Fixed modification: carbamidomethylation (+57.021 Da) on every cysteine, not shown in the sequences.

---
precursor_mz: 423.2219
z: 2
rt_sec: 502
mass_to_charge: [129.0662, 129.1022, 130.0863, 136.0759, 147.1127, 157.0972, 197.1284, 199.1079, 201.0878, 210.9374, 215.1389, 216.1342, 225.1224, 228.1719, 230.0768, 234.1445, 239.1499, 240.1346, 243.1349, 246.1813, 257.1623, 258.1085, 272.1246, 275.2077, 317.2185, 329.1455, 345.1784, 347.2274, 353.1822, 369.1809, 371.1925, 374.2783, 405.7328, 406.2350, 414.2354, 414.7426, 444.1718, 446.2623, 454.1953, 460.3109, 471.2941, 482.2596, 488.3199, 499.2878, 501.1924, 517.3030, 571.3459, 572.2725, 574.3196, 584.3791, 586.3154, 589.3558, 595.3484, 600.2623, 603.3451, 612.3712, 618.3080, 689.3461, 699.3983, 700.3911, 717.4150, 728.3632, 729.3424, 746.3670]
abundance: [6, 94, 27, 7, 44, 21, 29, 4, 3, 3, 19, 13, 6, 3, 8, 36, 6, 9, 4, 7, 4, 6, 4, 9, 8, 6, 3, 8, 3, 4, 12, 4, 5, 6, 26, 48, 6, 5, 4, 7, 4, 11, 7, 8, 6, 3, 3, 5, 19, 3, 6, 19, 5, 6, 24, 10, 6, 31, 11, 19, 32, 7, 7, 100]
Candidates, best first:
- VGN(deam)GAEAVK, very high
Chemical formula: C35H60N10O14
Error: +0.2 ppm
Backbone bonds with an ion: 8 of 8
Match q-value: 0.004
Neutral mass: 844.429 Da
Order taken from the database: none
Fragment assignments: int GA 129.0662, a2 129.1022, y1-17 130.0863, y1 147.1127, b2 157.0972, int AE 201.0878, y2-18 228.1719, int GN(deam)G 230.0768, y2 246.1813, int GAE 258.1085, b3 272.1246, y3 317.2185, b4 329.1455, y7^2 345.1784, int AEAV 371.1925, y4 446.2623, y5-18 499.2878, y5 517.3030, y6 574.3196, b7 600.2623, y7 689.3461, y8-18 728.3632, y8-17 729.3424, y8 746.3670

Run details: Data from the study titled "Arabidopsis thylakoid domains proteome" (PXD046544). Species: Arabidopsis thaliana. Recorded for this sample: strain: Col-0; genotype: wild type; material: thylakoid stroma lamellae fraction. Protease for the digest: trypsin. Instrument = Q Exactive; fragmentation = HCD.